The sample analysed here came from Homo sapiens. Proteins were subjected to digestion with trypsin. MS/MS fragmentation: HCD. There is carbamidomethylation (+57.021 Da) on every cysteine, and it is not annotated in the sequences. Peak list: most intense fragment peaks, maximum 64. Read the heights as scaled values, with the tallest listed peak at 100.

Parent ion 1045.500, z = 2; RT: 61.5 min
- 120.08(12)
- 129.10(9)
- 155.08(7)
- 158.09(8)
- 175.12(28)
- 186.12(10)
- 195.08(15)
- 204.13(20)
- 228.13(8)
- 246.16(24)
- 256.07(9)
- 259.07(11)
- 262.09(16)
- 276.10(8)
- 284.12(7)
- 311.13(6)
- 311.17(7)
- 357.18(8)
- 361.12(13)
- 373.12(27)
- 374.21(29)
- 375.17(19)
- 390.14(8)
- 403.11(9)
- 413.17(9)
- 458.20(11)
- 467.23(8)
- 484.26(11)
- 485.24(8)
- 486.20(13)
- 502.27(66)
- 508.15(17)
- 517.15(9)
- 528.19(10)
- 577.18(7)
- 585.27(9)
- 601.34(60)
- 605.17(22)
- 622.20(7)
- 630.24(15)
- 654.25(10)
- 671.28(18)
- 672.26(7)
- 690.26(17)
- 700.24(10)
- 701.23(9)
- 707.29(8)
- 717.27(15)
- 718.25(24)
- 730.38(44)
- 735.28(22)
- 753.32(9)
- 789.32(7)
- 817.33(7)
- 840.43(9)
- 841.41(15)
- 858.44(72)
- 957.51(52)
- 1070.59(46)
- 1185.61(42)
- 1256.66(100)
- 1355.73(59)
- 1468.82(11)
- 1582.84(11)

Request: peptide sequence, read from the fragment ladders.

Precursor m/z = 1045.500, charge = 2+, neutral mass = 2088.985 Da.

The y-ion series, read from the C-terminus, with a start of 19.018 (water plus a proton):
y1 175.12: +156.10 = R
y2 246.16: +71.04 = A
y3 374.21: +128.05 = Q
y4 502.27: +128.06 = Q
y5 601.34: +99.07 = V
y6 730.38: +129.04 = E
y7 858.44: +128.06 = Q
y8 957.51: +99.07 = V
y9 1070.59: +113.08 = L/I
y10 1185.61: +115.02 = D
y11 1256.66: +71.05 = A
y12 1355.73: +99.07 = V
y13 1468.82: +113.09 = L/I
y14 1582.84: +114.02 = N
Gap from the last y ion to MH+: 507.15 = an unread stretch

Start at 1.007 (a proton) and follow the b series from the N-terminus:
b ion 508.15: +507.14 = an unread stretch
b ion 622.20: +114.05 = N
b ion 735.28: +113.08 = L/I

Together the steps give (507.14 Da)NLVADLVQEVQQAR, with each open stretch written as its mass. Leu and Ile weigh the same, so both are written L.

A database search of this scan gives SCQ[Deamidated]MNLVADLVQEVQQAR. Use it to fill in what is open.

The gap of 507.14 is SC[Carbamidomethyl]Q[Deamidated]M, calculated 507.146.
Its calculated mass is 2088.993 Da, and the precursor gives 2088.985.

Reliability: 99%
Interpreted peaks:
- y1-NH3, 158.09
- y1, 175.12
- int(NL), 228.13
- y2, 246.16
- y3-NH3, 357.18
- y3, 374.21
- y4-H2O, 484.26
- y4-NH3, 485.24
- y4, 502.27
- b4, 508.15
- y5, 601.34
- b5-NH3, 605.17
- b5, 622.20
- a6, 707.29
- b6-H2O, 717.27
- b6-NH3, 718.25
- y6, 730.38
- b6, 735.28
- b7-NH3, 817.33
- y7-H2O, 840.43
- y7-NH3, 841.41
- y7, 858.44
- y8, 957.51
- y9, 1070.59
- y10, 1185.61
- y11, 1256.66
- y12, 1355.73
- y13, 1468.82
- y14, 1582.84